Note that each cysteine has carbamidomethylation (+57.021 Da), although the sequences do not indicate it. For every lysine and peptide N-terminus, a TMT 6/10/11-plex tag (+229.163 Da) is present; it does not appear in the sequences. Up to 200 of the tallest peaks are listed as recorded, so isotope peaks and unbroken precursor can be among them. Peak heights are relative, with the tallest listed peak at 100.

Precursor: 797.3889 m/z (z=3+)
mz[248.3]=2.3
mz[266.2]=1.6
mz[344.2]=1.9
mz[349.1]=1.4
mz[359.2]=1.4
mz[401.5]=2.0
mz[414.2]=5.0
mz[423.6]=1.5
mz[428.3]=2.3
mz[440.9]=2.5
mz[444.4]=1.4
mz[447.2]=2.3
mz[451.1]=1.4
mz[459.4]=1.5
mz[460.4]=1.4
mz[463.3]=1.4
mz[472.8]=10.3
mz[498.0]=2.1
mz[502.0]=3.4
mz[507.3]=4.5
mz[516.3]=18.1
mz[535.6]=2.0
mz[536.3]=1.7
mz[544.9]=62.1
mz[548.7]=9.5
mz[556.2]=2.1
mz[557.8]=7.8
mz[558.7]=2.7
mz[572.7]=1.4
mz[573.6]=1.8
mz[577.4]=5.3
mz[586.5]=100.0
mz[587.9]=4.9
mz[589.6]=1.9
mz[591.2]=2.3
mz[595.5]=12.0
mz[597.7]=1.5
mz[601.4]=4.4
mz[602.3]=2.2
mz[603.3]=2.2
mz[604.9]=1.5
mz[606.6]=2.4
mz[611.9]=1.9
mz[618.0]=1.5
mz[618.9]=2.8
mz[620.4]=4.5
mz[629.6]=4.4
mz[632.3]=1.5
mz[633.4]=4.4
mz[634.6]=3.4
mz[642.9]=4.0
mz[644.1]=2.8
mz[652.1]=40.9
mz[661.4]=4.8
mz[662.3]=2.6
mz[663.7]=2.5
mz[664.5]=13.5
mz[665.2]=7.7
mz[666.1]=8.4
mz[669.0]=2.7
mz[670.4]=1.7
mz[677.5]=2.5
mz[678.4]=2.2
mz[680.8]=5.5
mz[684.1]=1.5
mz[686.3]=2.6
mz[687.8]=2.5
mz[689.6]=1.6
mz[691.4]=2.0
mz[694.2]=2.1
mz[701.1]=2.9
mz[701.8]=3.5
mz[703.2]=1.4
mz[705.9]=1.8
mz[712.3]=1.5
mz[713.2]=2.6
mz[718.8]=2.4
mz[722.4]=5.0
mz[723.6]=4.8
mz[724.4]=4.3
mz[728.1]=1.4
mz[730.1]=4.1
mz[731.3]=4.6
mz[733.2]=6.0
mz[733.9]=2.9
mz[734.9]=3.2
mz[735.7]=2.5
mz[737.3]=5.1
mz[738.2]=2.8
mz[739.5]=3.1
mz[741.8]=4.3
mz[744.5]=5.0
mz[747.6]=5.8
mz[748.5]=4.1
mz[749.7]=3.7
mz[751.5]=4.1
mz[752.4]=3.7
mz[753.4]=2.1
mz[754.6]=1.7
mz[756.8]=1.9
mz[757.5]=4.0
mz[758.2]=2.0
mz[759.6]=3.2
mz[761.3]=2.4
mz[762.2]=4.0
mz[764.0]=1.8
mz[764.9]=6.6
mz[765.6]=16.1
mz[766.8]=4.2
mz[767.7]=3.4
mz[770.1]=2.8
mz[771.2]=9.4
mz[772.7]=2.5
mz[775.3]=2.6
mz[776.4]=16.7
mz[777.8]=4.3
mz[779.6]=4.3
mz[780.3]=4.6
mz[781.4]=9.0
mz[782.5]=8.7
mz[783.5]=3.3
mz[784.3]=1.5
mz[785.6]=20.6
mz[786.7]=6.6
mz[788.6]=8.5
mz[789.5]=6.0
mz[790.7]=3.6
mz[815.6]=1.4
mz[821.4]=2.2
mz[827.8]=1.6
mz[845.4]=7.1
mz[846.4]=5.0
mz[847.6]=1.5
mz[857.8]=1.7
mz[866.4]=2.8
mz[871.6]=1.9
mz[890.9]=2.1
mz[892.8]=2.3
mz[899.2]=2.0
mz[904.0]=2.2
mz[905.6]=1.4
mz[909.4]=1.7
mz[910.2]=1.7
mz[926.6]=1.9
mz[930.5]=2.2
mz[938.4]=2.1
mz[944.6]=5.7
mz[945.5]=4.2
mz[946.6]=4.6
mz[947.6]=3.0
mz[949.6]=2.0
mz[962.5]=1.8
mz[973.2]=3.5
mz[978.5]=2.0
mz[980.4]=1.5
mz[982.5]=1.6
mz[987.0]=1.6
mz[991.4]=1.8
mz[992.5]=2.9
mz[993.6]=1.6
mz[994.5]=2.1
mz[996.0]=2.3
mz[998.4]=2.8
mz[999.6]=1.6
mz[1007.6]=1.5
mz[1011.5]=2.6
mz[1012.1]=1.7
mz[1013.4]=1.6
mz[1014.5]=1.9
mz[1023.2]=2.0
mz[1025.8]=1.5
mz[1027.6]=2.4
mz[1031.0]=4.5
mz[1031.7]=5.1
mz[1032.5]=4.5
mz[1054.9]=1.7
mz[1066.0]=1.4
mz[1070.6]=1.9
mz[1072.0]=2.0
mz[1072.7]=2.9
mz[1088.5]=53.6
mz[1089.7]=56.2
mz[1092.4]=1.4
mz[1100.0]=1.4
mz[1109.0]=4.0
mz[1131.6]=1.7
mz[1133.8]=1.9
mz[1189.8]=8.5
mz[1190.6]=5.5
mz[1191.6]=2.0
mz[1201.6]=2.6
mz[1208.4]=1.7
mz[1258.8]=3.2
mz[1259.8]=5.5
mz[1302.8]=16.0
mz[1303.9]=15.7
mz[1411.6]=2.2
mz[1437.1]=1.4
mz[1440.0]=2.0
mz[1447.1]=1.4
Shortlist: {"QTGTLDVSTGLPSQDYCYR": "99%"}
Modifications: only the fixed ones
Chemical formula: C99[13C]4H161N26[15N]O36S
Monoisotopic mass: 2389.1423 Da
Error: +1.1 ppm
Explained intensity: 38%
Bond coverage: 7 of 18
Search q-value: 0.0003
From protein: Uncharacterized protein (PAPYR_8306, A0ABQ8UAZ4)
Protein positions: 30-48
Residues the ladder does not order: Q1-G3, T4-D6, S8-G10, P12-Q14, Y16-R19
Explained peaks: 472.8 b7(2+), 516.3 b3, 544.9 y8(2+), 586.5 b10-H2O(2+), 595.5 b10(2+), 601.4 y9(2+), 652.1 b11(2+), 661.4 y4, 662.3 y4 isotope, 776.4 y5, 845.4 b6, 944.6 b7, 945.5 b7 isotope, 1088.5 y8, 1189.8 b10, 1190.6 b10 isotope, 1201.6 y9, 1302.8 b11, 1303.9 b11 isotope

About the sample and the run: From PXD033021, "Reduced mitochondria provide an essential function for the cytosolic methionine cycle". Sample species: Paratrimastix pyriformis. The sample: material: cells; tmt channels: differential centrifugation subcellular fractions (LOPIT). Enzyme used for proteolysis: trypsin. MS instrument: Orbitrap Fusion | fragmentation: CID. Fragments were measured at unit resolution, so match them within 0.5 m/z.